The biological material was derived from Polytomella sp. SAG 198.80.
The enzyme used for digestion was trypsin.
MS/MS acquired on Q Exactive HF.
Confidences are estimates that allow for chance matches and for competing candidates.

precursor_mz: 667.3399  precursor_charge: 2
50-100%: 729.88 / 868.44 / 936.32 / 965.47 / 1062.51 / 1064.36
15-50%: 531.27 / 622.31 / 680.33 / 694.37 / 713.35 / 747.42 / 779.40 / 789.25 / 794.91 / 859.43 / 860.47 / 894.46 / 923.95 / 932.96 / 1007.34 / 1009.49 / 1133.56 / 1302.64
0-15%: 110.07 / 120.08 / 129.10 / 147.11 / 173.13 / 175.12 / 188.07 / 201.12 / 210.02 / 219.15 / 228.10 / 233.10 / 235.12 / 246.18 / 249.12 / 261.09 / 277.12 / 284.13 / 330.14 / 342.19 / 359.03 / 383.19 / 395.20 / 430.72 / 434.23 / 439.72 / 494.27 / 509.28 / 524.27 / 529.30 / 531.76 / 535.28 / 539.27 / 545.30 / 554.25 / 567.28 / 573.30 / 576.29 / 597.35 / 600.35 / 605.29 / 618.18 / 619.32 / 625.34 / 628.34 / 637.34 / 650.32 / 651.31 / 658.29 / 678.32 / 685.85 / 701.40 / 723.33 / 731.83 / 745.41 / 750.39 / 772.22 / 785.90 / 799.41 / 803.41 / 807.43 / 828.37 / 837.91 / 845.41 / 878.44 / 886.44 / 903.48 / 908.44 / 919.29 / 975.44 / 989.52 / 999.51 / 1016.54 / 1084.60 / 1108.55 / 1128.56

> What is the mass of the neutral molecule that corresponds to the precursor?
Applying (m/z − 1.00728) × 2 yields 1332.665 Da.

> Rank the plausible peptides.
TVAPGEVGEVGYR
Assignment confidence: 99%

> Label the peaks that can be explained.
y1 at 175.12; y3 at 395.20; y4 at 494.27; y6 at 680.33; y7 at 779.40; y8 at 908.44; y9 at 965.47; y10 at 1062.51; y10(2+) at 531.76; y11 at 1133.56; y11(2+) at 567.28; b2 at 201.12; y5-H2O at 605.29; a2 at 173.13; internal PGE at 284.13; internal PGEV at 383.19

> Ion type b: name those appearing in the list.
b2.

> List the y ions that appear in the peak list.
y1, y3, y4, y6, y7, y8, y9, y10 and y11.

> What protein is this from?
phenylalanine--tRNA ligase (PPAR00522_LOCUS5821, A0A7S0YCZ8, Polytomella parva), residues 93 to 105.

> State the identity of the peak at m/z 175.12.
Peak m/z 175.12 -> y1: the last residue (R), charge 1+.